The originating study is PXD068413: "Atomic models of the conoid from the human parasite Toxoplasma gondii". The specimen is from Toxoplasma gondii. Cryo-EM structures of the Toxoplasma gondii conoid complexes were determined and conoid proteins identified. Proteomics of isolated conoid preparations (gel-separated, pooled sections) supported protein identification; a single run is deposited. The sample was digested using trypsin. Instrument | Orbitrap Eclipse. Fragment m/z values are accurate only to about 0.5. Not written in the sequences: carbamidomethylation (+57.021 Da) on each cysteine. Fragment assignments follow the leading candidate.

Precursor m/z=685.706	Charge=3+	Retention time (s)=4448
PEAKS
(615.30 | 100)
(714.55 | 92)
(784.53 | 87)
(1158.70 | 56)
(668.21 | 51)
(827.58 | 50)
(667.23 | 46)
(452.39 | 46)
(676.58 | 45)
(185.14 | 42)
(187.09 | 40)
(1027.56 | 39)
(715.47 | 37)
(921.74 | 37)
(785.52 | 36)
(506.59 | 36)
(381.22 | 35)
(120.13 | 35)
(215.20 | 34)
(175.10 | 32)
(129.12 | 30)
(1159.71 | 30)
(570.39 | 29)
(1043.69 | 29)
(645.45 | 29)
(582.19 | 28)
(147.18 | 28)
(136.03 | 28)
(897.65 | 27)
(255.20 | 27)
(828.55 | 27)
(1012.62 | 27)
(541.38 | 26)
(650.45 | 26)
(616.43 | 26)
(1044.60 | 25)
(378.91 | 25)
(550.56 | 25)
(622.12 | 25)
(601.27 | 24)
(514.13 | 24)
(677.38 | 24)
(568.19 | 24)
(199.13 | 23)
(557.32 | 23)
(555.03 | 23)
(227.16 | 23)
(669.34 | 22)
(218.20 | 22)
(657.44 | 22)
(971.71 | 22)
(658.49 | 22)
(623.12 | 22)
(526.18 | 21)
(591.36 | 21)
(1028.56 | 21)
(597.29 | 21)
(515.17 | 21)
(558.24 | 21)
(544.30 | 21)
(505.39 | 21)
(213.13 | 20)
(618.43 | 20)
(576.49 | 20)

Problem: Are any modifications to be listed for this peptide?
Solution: No reportable modification.

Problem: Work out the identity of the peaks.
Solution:
129.12,y1-18
147.18,y1
215.20,b2
218.20,y2
381.22,y3
452.39,y4
541.38,b10-18^2+
550.56,b10^2+
557.32,b5
615.30,y5 or b11^2+
714.55,y6
715.47,y6 isotope
784.53,b7
785.52,b7 isotope
827.58,y7
828.55,y7 isotope
897.65,b8
971.71,y17^2+
1012.62,b9
1043.69,y9
1158.70,y10
1159.71,y10 isotope

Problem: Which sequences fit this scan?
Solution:
* ITVKDQVIDSELVYAYAK: secure, 99%

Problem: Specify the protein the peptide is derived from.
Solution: Clathrin heavy chain (TGME49_290950, S8G8J0), residues 1201 to 1218.

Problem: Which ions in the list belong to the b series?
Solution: b2, b5, b7, b8, b9 and b10.